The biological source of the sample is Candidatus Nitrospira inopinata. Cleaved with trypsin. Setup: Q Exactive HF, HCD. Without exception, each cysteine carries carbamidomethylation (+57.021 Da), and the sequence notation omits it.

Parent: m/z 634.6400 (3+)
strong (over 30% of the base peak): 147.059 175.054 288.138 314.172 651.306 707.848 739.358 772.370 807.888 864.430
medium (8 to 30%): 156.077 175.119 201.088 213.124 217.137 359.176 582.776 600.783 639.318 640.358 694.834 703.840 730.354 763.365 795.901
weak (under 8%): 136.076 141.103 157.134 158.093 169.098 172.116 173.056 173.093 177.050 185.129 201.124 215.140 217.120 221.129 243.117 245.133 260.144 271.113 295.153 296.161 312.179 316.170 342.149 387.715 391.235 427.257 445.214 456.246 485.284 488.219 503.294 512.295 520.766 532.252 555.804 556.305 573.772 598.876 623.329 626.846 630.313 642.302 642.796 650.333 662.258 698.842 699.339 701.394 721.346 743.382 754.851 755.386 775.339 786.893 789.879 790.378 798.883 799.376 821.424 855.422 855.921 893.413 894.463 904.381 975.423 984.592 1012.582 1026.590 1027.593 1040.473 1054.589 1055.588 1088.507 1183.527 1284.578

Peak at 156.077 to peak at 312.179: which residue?
Spacing 156.102 -> arginine (R), residue mass 156.101.

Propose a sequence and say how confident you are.
[Carbamyl]-MLAELTCERDQSLRH, 0.90

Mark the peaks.
807.888 y13(2+) | 175.054 b1 | 772.370 y12(2+) | 288.138 b2 | 707.848 y11(2+) | 864.430 y14(2+) | 651.306 y10(2+) | 147.059 a1 | 314.172 internal LAE | 359.176 b3 | 640.358 y5 | 600.783 y9(2+) | 156.077 y1 | 763.365 y12-18(2+) | 201.088 internal AE | 456.246 y7(2+) | 799.376 y13-17(2+) | 185.129 internal LA | 855.921 y14-17(2+) | 488.219 b4 | 157.134 internal LA-28 | 798.883 y13-18(2+) | 201.124 internal SL | 699.339 y11-17(2+) | 173.093 internal AE-28 | 215.140 internal LT | 520.766 y8(2+) | 642.796 y10-17(2+) | 698.842 y11-18(2+) | 296.161 internal LAE-18 | 512.295 y4 | 755.386 y6 | 260.144 a2 | 1284.578 y10-17 | 855.422 y14-18(2+) | 1183.527 y9-17 | 623.329 y5-17 | 485.284 internal QSLR | 894.463 y7-17 | 312.179 y2 | 642.302 y10-18(2+) | 295.153 y2-17 | 427.257 internal LAEL

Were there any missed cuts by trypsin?
Count: 2. Location: after R9 and R14.